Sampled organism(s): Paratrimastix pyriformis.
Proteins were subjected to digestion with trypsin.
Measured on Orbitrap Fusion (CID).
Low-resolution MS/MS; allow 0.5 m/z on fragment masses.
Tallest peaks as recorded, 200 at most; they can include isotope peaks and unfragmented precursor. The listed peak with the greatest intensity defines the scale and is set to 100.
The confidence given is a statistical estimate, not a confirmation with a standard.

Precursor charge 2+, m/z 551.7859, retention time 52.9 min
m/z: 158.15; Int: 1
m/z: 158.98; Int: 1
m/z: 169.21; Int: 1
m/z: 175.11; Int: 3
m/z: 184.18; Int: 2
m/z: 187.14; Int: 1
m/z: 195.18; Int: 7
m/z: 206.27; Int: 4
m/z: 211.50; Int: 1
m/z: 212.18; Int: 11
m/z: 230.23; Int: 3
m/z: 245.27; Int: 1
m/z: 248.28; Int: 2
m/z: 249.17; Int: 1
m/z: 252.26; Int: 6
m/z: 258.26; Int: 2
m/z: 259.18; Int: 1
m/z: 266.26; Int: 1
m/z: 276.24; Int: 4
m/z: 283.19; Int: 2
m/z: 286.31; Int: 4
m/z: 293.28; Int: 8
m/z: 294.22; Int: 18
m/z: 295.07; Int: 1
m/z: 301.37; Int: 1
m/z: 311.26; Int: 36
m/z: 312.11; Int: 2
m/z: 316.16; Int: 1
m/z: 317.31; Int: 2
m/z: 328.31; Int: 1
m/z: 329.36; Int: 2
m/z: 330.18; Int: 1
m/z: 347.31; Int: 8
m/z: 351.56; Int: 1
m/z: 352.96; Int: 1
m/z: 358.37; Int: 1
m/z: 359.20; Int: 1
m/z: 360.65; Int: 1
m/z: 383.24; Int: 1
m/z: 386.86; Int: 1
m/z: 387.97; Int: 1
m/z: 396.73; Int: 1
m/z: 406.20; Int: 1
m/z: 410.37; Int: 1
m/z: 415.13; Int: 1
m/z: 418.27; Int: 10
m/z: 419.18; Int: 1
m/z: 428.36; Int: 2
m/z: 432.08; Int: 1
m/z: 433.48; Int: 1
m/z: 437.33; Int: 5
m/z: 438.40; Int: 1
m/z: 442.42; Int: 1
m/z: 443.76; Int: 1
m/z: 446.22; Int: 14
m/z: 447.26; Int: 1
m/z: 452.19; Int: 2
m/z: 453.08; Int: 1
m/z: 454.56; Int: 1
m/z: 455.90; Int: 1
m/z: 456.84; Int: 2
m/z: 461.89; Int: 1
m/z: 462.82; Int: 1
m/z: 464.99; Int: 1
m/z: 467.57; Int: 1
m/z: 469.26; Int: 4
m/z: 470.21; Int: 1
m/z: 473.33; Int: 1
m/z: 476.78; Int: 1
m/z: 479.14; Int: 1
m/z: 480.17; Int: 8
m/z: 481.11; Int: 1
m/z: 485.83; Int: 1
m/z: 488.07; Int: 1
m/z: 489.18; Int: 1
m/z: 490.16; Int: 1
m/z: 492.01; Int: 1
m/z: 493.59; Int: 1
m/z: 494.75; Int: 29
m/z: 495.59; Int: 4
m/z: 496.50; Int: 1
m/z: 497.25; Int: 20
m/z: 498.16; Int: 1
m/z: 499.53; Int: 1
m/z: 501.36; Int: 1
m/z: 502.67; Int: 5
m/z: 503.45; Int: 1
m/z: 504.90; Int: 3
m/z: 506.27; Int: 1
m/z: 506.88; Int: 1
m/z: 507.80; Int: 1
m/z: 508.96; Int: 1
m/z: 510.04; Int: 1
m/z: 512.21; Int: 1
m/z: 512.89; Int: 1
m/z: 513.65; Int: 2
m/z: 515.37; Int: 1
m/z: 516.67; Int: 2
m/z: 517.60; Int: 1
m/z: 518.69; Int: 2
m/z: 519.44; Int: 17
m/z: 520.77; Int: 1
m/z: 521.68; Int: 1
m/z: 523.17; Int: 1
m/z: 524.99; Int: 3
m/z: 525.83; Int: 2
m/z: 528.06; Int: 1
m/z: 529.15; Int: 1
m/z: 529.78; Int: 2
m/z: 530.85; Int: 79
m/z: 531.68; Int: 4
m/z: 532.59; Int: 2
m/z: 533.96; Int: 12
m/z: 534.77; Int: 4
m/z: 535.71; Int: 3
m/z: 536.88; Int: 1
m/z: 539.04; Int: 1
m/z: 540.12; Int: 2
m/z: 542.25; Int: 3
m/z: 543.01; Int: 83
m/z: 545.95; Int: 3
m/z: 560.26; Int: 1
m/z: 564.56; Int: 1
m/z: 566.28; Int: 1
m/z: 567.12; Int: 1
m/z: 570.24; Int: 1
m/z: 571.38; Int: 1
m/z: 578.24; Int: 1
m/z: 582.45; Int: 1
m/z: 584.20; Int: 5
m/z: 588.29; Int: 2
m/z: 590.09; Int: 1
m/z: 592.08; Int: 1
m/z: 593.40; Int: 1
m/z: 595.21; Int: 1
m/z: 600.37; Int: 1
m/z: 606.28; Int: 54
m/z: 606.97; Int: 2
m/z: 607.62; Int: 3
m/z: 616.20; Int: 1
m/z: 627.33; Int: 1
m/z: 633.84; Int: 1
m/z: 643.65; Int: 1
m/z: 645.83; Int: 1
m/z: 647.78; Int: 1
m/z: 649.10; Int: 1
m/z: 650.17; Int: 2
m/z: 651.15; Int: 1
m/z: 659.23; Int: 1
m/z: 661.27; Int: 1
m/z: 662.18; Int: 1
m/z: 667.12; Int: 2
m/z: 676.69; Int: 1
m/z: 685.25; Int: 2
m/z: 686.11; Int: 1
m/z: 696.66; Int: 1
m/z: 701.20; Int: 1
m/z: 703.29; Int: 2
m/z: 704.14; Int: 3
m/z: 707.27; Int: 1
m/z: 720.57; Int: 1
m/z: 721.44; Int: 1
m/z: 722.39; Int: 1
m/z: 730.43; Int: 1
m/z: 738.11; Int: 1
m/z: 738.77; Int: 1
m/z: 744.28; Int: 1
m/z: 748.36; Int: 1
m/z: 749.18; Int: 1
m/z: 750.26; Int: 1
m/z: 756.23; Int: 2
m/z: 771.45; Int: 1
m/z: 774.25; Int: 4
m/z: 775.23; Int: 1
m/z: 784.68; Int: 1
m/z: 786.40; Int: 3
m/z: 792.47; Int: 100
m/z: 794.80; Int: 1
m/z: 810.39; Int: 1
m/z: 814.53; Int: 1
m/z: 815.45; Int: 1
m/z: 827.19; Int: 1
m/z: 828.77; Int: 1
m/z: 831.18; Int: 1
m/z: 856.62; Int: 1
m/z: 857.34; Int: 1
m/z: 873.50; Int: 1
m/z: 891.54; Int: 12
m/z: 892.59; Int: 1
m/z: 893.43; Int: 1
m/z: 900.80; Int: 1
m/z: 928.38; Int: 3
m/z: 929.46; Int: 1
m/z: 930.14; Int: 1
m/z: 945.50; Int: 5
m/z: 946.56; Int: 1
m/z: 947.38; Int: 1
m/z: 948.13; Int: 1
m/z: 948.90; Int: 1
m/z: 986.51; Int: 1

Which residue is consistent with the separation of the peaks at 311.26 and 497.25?
The match is tryptophan (W): gap 185.99, residue mass 186.08.

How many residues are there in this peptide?
Its length is 10 residues.

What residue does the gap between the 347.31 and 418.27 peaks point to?
Gap: 70.96 | Match: alanine (A) | Residue mass: 71.04

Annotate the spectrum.
175.11: y1, 276.24: y2, 347.31: y3, 418.27: y4, 519.44: y5, 606.28: y6, 792.47: y7, 891.54: y8, 446.22: y8^2, 494.75: y9^2, 212.18: b2, 311.26: b3, 497.25: b4, 584.20: b5, 685.25: b6, 928.38: b9, 195.18: b2-NH3, 293.28: b3-H2O, 294.22: b3-NH3, 480.17: b4-NH3, 469.26: a4, 543.01: prec-H2O^2, 419.18: y4 isotope, 481.11: b4-NH3 isotope, 498.16: b4 isotope, 686.11: b6 isotope, 892.59: y8 isotope, 929.46: b9 isotope

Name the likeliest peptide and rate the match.
NPVWSTAATR
Est. probability: 99%
Runners-up: none found

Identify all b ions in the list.
b2, b3, b4, b5, b6 and b9.

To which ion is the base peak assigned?
The identity of the m/z 792.47 peak is y7: the last 7 residues (WSTAATR), charge 1+.

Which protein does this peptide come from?
Tenascin (PAPYR_951, A0ABQ8UT77), residues 2452 to 2461; the same sequence is also encoded elsewhere (other genes: 1).